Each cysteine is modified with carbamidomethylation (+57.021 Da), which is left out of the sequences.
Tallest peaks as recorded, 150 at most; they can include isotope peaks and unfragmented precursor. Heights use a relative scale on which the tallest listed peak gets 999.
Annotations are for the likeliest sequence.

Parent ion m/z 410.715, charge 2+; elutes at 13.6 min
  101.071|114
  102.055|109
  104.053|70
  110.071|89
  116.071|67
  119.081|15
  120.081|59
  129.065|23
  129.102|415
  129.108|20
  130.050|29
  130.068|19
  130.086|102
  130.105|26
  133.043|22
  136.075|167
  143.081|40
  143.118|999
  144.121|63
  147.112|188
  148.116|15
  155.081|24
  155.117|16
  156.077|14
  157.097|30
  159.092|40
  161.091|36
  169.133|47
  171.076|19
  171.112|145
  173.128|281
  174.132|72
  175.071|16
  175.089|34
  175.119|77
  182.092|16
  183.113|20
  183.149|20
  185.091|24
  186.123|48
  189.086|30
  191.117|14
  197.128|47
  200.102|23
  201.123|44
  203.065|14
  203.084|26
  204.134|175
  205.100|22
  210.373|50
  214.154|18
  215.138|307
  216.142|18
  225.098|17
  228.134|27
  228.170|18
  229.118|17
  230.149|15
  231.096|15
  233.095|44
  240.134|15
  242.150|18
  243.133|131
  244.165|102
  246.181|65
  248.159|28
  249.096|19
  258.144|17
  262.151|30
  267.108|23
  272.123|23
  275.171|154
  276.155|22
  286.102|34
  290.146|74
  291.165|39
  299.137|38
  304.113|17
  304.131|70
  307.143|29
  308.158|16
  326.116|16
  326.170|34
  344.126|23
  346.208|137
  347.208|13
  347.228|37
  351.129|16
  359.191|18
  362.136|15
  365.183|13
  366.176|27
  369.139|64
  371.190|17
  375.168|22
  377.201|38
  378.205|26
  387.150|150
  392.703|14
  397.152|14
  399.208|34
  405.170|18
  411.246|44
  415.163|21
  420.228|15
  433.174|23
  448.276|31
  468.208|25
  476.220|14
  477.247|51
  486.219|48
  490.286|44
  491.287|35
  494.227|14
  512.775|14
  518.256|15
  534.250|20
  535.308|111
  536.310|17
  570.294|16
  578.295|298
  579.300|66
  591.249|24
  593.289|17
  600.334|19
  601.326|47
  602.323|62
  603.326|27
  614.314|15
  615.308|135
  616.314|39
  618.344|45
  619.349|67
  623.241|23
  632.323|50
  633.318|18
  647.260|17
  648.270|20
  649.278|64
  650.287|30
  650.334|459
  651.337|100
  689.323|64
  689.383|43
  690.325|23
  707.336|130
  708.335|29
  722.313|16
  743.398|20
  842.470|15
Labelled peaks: immonium E (102.055), immonium M (104.053), y1-H2O+ (129.102), y1-NH3+ (130.086), y1+ (147.112), y1+ M+1 (148.116), y2-H2O+ (186.123), internal AAG (200.102), y2+ (204.134), a2+ (215.138), a2+ M+1 (216.142), b2+ (243.133), y3-NH3+ (258.144), y3+ (275.171), internal TMA (304.131), b3-H2O+ (326.170), internal ETM-H2O (344.126), y4+ (346.208), y4+ M+1 (347.208), internal ETM (362.136), internal TMAA (375.168), internal ETMA (433.174), y5+ (477.247), y6+ (578.295), y6+ M+1 (579.300), y7-H2O+ (689.323), y7-H2O+ M+1 (690.325), y7+ (707.336), y7+ M+1 (708.335)
Match: LETMAAGK
Confidence in the match: confident, 99%
Chemical formula: C34H61N9O12S
Calculated mass: 819.4160 Da
Share of listed intensity explained: 31%
Bonds covered: 7 of 7
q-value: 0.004
Protein match: Adenylyl cyclase-associated protein (LOC116292297, A0A6P8HGA7)

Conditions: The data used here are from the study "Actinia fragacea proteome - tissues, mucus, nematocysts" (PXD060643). Taxonomy: Actinia fragacea. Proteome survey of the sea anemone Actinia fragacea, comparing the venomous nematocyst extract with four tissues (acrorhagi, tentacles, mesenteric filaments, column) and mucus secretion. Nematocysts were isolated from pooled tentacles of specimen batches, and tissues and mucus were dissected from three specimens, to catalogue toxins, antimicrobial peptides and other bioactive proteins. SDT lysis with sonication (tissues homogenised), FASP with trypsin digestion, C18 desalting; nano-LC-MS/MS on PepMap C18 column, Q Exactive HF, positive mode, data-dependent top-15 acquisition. The sample: extract: SDT buffer protein extract, trypsin digest. The peptides come from proteins digested with trypsin. The instrument used was Q Exactive HF.